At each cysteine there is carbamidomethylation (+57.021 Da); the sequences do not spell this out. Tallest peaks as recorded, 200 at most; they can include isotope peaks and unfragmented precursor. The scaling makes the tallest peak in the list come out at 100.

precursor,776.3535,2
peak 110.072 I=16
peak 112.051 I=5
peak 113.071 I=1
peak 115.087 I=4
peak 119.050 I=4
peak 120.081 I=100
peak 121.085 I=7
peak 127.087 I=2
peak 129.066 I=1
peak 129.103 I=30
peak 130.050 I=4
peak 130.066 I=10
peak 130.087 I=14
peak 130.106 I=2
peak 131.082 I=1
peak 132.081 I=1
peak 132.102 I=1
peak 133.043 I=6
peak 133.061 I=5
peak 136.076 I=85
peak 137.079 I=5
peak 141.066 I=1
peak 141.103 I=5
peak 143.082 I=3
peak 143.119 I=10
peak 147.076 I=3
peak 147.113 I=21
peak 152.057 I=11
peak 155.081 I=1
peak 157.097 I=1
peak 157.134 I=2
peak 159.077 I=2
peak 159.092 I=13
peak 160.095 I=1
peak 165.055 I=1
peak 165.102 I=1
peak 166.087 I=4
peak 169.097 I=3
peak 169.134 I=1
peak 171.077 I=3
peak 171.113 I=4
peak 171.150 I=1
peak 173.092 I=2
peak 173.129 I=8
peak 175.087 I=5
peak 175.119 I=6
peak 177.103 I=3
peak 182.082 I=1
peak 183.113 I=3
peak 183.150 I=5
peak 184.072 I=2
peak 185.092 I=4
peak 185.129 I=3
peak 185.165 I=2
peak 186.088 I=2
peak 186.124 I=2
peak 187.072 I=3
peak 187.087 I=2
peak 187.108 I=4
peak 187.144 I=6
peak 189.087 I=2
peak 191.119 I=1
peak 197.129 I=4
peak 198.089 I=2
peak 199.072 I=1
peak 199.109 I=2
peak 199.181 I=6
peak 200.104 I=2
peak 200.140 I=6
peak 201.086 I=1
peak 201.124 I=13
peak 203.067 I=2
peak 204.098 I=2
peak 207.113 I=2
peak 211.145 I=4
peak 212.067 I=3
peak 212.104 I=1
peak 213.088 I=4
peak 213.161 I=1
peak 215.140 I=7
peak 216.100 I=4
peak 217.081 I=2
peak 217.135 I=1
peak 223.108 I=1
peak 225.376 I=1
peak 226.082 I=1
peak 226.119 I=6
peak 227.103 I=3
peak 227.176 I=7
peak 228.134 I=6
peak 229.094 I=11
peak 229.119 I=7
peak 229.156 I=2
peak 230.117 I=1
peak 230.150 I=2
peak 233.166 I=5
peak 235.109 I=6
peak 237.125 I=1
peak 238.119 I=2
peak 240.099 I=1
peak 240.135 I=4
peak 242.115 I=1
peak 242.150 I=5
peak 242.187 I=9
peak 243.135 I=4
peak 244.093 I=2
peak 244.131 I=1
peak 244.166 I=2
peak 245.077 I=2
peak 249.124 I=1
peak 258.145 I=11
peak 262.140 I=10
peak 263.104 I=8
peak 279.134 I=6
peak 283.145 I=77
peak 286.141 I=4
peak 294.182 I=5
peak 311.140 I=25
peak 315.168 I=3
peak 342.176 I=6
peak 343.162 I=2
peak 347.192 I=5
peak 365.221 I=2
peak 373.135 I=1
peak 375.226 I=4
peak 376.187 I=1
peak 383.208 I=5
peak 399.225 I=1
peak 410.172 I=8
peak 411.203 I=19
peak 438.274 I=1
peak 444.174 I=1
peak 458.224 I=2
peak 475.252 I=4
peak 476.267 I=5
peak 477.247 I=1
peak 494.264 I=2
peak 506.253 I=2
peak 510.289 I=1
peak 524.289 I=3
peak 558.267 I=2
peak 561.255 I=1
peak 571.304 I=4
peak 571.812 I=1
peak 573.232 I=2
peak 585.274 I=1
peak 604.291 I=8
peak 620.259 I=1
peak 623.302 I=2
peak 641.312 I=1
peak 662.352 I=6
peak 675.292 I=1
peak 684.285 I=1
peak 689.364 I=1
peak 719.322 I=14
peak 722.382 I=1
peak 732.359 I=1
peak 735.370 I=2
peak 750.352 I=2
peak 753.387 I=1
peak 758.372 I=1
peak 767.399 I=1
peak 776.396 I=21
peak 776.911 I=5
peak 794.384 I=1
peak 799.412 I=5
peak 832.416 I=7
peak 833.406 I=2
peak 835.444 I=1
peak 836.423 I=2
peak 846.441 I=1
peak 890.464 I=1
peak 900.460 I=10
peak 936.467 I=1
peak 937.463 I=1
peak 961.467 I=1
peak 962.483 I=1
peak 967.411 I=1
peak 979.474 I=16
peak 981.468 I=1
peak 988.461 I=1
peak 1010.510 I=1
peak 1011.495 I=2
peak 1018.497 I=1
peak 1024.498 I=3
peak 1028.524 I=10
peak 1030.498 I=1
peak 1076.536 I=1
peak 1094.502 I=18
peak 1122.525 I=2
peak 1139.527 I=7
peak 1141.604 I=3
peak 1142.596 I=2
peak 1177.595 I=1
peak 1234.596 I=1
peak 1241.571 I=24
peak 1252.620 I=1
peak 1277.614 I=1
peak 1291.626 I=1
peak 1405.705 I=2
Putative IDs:
1. YFFDFLDEQAEK 99%
Mods: none
Elemental formula: C74H98N14O23
Monoisotopic mass: 1550.6929 Da
Explained intensity: 49%
Bonds covered: 8 of 11
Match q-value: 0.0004
Precursor neutral mass: 1550.692 Da
Order not shown by the fragments: Y1-F2, F5-L6, A10-E11
Marked peaks:
120.081  immonium F
136.076  immonium Y
283.145  a2
129.103  y1-18
311.140  b2
1241.571  y10
147.113  y1
1094.502  y9
979.474  y8
130.087  y1-17
719.322  y6
201.124  int LD-28
258.145  y2-18
604.291  y5
263.104  int FD
410.172  int FFD
229.119  int LD
121.085  immonium F+i
235.109  int FD-28
137.079  immonium Y+i
347.192  y3
475.252  y4
217.081  int DE-28
458.224  y4-17
173.092  int AE-28
245.077  int DE
573.232  b4
200.104  int QA
961.467  y8-18
201.086  int AE
376.187  int DFL
373.135  int DEQ
444.174  int DEQA

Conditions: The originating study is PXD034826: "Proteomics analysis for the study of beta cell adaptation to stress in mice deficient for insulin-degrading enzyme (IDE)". Biological source: Mus musculus. Experimental condition: strain: NOD; material: pancreatic islets. Enzyme used for proteolysis: trypsin. Acquisition instrument: timsTOF. Multiply charged fragments may be listed at their singly charged m/z, since the data were charge-deconvoluted.